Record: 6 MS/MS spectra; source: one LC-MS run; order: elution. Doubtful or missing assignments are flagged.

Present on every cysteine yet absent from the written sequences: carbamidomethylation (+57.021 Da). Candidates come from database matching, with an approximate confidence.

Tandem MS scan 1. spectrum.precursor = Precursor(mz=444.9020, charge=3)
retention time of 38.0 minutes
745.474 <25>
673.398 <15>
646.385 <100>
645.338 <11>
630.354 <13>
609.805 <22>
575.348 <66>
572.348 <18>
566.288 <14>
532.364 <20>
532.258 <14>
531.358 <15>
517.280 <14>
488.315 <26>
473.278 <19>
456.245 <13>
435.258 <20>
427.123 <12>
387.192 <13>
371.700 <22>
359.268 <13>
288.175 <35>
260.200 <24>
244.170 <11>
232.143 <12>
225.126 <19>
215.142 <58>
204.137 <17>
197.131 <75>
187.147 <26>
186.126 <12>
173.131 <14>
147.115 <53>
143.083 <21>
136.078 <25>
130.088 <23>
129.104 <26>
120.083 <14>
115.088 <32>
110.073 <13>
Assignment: LSGYSGHLDLNR via the M+1 peak
Chance of being right: 90%
Other candidates: -
Neutral mass: 1331.684 Da (M+1 peak)
Identified fragments: 110.073 imm H, 136.078 imm Y, 173.131 a2, 456.245 y8 2+, 517.280 y4, 566.288 y10 2+, 609.805 y11 2+

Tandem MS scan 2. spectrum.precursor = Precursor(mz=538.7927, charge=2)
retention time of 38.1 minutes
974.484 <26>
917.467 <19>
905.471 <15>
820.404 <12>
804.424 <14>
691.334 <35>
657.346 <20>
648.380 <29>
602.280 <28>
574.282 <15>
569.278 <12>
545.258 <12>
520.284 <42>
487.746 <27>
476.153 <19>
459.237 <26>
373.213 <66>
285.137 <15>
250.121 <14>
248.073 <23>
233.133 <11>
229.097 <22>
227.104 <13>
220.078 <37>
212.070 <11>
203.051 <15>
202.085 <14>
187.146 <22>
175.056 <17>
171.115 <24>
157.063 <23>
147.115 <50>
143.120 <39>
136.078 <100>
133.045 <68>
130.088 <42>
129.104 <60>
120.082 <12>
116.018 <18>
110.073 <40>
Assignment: GLTLSNDEVK via the M+1 peak
Chance of being right: 85%
Other candidates: other (15%)
Neutral mass: 1075.571 Da (M+1 peak)
Identified fragments: 129.104 y1-H2O, 130.088 y1-NH3, 143.120 a2, 147.115 y1, 171.115 b2, 691.334 y6, 804.424 y7, 905.471 y8

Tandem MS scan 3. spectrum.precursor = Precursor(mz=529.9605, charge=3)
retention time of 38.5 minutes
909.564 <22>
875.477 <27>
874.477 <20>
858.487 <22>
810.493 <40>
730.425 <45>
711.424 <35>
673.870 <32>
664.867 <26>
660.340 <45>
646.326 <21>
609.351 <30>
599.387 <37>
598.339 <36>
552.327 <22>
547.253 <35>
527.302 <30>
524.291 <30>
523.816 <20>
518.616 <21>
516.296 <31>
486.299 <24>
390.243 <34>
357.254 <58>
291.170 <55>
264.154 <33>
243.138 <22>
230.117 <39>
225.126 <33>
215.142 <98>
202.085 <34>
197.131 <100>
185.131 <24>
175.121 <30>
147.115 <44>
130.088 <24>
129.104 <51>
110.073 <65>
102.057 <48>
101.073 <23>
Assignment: IKASENLDSLNQVR via the M+1 peak
Chance of being right: 35%
Other candidates: LIEIGSYRGMRHR (10%); IKASEN[Deamidated]LDSLNQVR (5%); other (50%)
Neutral mass: 1586.860 Da (M+1 peak)
Identified fragments for the first candidate: 175.121 y1, 516.296 y4

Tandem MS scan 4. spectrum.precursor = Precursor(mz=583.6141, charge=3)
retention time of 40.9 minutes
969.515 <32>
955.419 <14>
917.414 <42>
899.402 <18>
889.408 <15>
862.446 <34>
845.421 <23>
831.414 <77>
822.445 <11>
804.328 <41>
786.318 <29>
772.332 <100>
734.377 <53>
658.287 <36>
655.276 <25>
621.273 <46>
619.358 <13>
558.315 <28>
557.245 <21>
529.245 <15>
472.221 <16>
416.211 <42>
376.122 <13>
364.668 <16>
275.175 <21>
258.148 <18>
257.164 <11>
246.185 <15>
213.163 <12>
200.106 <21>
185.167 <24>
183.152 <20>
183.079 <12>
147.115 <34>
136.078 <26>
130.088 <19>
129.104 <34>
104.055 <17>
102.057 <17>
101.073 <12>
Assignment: EEEREMLPLCADQK via the M+1 peak
Chance of being right: 90%
Other candidates: -
Neutral mass: 1747.820 Da (M+1 peak)
Identified fragments: 101.073 imm Q, 102.057 a1, 104.055 imm M, 129.104 y1-H2O, 130.088 y1-NH3, 147.115 y1, 257.164 y2-H2O, 258.148 y2-NH3, 275.175 y2, 416.211 y7 2+, 557.245 internal PLCAD, 621.273 y5, 655.276 b5-H2O, 786.318 b6-H2O, 804.328 b6, 831.414 y7, 899.402 b7-H2O, 917.414 b7

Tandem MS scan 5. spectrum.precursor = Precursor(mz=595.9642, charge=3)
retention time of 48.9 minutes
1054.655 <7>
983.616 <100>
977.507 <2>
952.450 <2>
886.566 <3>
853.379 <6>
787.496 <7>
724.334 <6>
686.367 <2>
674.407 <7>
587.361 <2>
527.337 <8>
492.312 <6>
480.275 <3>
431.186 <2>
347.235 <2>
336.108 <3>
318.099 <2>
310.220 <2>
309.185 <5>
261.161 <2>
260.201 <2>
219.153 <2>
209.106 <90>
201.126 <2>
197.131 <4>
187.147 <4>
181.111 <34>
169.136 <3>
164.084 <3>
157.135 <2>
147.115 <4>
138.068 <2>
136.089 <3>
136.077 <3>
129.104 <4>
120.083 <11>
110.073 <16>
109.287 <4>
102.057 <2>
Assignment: EKEWLFVEGYNENK via the M+1 peak
Chance of being right: 90%
Other candidates: -
Neutral mass: 1784.871 Da (M+1 peak)
Identified fragments: 102.057 a1, 120.083 imm F, 129.104 y1-H2O, 136.077 imm Y, 147.115 y1, 261.161 y2, 686.367 b5, 724.334 y6, 853.379 y7, 952.450 y8

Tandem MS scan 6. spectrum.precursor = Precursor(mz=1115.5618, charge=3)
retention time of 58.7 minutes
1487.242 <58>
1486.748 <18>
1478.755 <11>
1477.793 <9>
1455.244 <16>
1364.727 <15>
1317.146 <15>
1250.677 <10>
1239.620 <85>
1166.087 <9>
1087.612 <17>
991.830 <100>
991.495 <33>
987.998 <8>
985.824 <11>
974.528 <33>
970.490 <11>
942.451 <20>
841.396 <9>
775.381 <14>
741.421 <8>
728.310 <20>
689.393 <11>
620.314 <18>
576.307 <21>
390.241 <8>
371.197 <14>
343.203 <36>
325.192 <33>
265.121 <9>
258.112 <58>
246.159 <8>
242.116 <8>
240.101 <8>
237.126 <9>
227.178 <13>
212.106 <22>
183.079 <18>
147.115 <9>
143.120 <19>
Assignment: unknown
Neutral mass: 3343.664 Da

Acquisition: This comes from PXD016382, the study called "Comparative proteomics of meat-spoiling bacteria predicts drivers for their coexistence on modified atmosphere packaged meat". Recorded for this sample: material: bacterial cells; medium: meat simulation medium; time: exponential growth phase. The digesting enzyme was trypsin. Instrument used: Q Exactive HF-X. Fragmentation used: HCD.